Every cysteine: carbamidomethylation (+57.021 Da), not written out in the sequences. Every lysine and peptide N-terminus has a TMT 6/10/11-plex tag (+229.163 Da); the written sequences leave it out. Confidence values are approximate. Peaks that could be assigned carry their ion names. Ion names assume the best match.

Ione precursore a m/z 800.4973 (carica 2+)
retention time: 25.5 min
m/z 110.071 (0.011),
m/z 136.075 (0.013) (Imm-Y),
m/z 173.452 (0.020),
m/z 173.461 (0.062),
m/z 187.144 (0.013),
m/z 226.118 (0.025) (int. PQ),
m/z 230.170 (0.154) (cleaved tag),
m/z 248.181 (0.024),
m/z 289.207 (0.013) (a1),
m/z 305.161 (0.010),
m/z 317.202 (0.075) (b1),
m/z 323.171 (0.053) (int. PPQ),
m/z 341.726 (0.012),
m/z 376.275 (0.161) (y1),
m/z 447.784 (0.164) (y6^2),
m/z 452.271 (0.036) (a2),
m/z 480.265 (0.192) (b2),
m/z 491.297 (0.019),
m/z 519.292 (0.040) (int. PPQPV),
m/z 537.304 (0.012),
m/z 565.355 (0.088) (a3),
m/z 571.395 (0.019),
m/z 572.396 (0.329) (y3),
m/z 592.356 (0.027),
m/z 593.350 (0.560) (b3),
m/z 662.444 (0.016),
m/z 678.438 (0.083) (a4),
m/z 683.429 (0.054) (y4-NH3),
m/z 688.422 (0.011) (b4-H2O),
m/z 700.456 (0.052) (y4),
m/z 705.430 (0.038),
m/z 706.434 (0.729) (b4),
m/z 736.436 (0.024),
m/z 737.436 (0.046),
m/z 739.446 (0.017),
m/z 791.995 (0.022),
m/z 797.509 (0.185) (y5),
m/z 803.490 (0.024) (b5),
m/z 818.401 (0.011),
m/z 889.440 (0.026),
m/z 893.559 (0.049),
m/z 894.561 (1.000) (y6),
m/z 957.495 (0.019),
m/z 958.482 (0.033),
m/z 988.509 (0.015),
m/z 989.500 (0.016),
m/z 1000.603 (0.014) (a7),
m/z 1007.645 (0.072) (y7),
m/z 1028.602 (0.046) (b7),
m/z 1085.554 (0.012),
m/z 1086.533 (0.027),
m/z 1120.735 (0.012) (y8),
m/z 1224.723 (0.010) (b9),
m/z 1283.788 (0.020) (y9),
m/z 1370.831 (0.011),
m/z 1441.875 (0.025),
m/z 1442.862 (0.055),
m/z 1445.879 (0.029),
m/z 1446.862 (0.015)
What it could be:
- SYLLPPQPVK (almost certain, 99%)
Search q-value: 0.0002
Taxon: Homo sapiens
Neutral mass: 1598.980 Da

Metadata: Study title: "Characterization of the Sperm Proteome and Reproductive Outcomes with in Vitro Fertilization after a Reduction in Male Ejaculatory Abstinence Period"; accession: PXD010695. The sample comes from Homo sapiens. Sample conditions: material: sperm from semen; clinical group: normal. Protease: trypsin. Data were collected with HCD fragmentation on Orbitrap Fusion.